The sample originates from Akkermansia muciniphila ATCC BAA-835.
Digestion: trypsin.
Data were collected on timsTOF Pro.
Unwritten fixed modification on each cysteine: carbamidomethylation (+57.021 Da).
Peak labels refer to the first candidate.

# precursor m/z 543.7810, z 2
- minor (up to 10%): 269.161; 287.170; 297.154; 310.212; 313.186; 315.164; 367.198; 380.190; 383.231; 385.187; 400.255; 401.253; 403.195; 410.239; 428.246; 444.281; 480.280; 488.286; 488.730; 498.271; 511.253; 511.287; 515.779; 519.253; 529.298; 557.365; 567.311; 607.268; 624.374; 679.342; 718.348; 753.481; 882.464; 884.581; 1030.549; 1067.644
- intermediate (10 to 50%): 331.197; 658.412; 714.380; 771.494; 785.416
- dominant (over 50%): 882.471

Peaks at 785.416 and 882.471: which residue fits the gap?
They sit 97.055 apart, and that matches proline (P) (residue mass 97.053).

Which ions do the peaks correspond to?
367.198 = y3 +YGK; 480.280 = y4 +I; 567.311 = y5 +S; 714.380 = y6 +F; 785.416 = y7 +A; 882.471 = y8 +P; 403.195 = int. PAFS; 511.253 = int. FSIY; 679.342 = int. PAFSIY

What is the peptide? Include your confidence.
* GFPAFSIYGK (near certain, 99%)
Probably mixed in: GGSILTILPSK/2 at m/z 543.33, with 315.164 = b4; 331.197 = y3; 428.246 = b5; 444.281 = y4; 529.298 = b6; 557.365 = y5; 658.412 = y6; 771.494 = y7; 884.581 = y8